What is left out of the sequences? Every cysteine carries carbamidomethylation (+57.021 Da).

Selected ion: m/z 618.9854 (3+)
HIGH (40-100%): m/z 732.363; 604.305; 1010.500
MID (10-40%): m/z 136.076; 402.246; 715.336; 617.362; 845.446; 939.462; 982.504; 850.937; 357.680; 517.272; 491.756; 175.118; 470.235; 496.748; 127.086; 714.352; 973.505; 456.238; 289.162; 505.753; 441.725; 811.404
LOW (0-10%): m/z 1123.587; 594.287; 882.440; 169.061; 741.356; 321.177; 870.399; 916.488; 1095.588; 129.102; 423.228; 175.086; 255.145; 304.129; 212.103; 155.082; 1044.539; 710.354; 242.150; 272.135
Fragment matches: 127.086 a2 | 155.082 b2 | 175.118 y1 | 212.103 b3 | 242.150 int(IQ) | 272.135 y2-17 | 289.162 y2 | 357.680 y6-18^2+ | 402.246 y3 | 423.228 y7^2+ | 441.725 b10^2+ | 470.235 b11^2+ | 496.748 b12-18^2+ | 505.753 b12^2+ | 517.272 y4 | 604.305 y5 | 710.354 b8 | 714.352 y6-18 | 715.336 y6-17 | 732.363 y6 | 811.404 b9 | 845.446 y7 | 850.937 y17^2+ | 882.440 b10 | 916.488 y8 | 939.462 b11 | 973.505 y9 | 982.504 a12 | 1010.500 b12 | 1044.539 y10 | 1095.588 a13 | 1123.587 b13
Putative peptide: GPGAGRDVTAGAIQSDINR (confidence 0.99)
Theoretical neutral mass: 1853.9344 Da | Error: -0.0 ppm | Share of listed intensity explained: 80% | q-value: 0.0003 | Measured neutral mass: 1853.934 Da | Order not shown by the fragments: G1-P2, A4-V8

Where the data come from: The sample: material: biological traces on historical clothing; extract: SDS-PAGE single band, trypsin digest. enzyme=trypsin. Data were collected on Orbitrap Astral.